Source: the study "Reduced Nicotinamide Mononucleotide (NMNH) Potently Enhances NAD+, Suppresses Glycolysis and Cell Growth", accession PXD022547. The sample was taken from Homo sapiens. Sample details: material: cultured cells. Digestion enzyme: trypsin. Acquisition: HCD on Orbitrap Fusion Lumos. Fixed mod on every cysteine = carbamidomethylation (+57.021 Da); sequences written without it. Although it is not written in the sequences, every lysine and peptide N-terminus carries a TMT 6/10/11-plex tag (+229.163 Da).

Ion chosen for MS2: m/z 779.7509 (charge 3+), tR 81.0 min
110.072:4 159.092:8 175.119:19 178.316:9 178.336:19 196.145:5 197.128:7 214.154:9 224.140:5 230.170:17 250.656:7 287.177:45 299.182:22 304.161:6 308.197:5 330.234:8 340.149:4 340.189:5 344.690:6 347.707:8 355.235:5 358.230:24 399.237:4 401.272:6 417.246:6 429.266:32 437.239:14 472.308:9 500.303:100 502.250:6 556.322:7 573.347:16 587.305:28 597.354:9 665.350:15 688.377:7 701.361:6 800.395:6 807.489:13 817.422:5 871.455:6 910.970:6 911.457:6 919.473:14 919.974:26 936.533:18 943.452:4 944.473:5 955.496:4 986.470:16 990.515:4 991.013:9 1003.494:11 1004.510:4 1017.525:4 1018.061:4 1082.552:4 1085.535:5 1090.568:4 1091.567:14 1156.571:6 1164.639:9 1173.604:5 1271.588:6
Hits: {"QAAPPIELDAVWEDIRER": "99%"}
Theoretical neutral mass: 2336.2327 Da; Error: -0.8 ppm; Bond coverage: 13 of 17; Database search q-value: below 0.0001; Protein match: Pre-mRNA-processing factor 40 homolog A (PRPF40A, O75400); Position in protein: 756-773; Order not fixed by the main ion series: P5-I6, L8-D9, A10-V11, I15-R16
What each peak is: 500.30 [b3]; 287.18 [y4^2]; 429.27 [b2]; 587.31 [y9^2]; 919.97 [y15^2 isotope]; 358.23 [b1]; 175.12 [y1]; 936.53 [b7]; 230.17 [whole tag]; 573.35 [y4]; 986.47 [y7-NH3]; 665.35 [internal PPIELD]; 919.47 [y15^2]; 437.24 [internal PPIE]; 807.49 [b6]; 1003.49 [y7]; 991.01 [y17^2 isotope]; 472.31 [a3]; 1164.64 [b9]; 597.35 [b4]; 330.23 [a1]; 159.09 [imm(W)]; 556.32 [y4-NH3]; 688.38 [y5]; 701.36 [y11^2]; 401.27 [a2]; 1156.57 [y9-NH3]; 344.69 [y5^2]; 910.97 [y15-NH3^2]; 502.25 [y7^2]; 800.40 [y6-NH3]; 1271.59 [y10-NH3]; 304.16 [y2]; 817.42 [y6]; 340.19 [internal PIE]; 308.20 [internal PPI]; 1085.54 [y8-NH3]; 1173.60 [y9]; 990.52 [y17^2]; 399.24 [internal IRE]